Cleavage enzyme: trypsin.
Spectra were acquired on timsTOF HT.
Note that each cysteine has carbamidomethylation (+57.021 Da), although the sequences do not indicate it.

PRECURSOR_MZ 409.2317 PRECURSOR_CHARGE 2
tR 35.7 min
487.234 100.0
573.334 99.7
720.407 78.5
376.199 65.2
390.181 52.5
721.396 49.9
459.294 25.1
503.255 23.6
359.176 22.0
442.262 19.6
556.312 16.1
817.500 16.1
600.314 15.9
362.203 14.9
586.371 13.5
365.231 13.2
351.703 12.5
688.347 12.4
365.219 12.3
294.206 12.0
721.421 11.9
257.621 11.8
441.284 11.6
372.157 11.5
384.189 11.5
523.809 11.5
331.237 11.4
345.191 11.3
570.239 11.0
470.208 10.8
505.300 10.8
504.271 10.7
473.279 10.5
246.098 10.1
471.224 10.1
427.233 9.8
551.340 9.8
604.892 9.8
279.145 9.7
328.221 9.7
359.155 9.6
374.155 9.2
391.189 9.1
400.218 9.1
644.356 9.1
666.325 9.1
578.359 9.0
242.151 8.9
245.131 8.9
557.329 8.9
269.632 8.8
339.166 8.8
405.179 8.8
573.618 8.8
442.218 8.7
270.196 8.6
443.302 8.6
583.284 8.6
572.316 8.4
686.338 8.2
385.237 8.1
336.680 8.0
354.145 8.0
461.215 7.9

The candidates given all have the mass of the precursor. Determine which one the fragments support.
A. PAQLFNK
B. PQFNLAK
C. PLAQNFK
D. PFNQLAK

Candidate D.

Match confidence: confident, 98%
Fragment assignments:
  245.13 b2
  331.24 y3
  359.18 b3
  390.18 internal FNQ
  427.23 internal NQLA
  441.28 y4-H2O
  442.26 y4-NH3
  459.29 y4
  470.21 b4-NH3
  487.23 b4
  556.31 y5-NH3
  573.33 y5
  583.28 b5-NH3
  600.31 b5
  720.41 y6